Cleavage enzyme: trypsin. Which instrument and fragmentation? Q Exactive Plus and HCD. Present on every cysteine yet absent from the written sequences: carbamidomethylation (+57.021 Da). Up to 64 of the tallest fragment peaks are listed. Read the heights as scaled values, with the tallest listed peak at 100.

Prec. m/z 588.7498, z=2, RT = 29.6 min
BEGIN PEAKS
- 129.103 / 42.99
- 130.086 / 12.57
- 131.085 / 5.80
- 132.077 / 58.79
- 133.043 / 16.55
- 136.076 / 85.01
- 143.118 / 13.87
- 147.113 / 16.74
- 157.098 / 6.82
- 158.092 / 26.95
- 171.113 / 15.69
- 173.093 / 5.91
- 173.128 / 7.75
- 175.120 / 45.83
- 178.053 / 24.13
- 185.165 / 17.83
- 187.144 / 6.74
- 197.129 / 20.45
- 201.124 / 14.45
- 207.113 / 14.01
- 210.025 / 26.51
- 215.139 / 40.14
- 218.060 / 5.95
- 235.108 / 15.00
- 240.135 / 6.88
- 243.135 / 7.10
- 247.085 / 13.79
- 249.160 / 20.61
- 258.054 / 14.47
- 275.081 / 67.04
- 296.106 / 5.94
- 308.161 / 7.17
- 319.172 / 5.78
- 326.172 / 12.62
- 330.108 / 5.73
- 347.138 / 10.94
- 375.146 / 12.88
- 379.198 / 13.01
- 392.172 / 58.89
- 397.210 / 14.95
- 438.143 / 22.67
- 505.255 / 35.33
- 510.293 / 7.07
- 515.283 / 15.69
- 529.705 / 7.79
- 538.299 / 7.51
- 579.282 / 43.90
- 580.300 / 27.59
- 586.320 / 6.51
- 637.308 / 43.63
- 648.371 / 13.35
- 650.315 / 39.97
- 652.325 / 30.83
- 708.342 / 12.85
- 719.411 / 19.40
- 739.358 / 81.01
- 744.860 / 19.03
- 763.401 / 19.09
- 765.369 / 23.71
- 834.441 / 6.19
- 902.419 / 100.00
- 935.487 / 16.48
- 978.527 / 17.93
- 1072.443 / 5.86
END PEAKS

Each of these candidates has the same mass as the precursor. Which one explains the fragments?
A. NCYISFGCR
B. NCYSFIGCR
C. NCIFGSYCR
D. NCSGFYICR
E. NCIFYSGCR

B fits best. Totals of matched b and y ions: 6 for A, 8 for B, 3 for C, 3 for D and 4 for E.

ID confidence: 0.99
Labelled peaks: 175.120 = y1 +R | 392.172 = y3 +GC | 505.255 = y4 +I | 652.325 = y5 +F | 739.358 = y6 +S | 902.419 = y7 +Y | 275.081 = b2 +NC | 438.143 = b3 +Y | 158.092 = y1-NH3 | 375.146 = y3-NH3 | 258.054 = b2-NH3 | 247.085 = a2 | 143.118 = IG-CO internal | 171.113 = IG internal | 207.113 = SF-CO internal | 218.060 = GC internal | 235.108 = SF internal | 133.043 = immonium C(cam) | 136.076 = immonium Y
Probably mixed in: ELTALAPSTM(ox)K, charge 2, m/z 589.31; its peaks: 147.113 = y1 | 243.135 = b2 | 579.282 = y5 | 650.315 = y6 | 763.401 = y7 | 834.441 = y8 | 935.487 = y9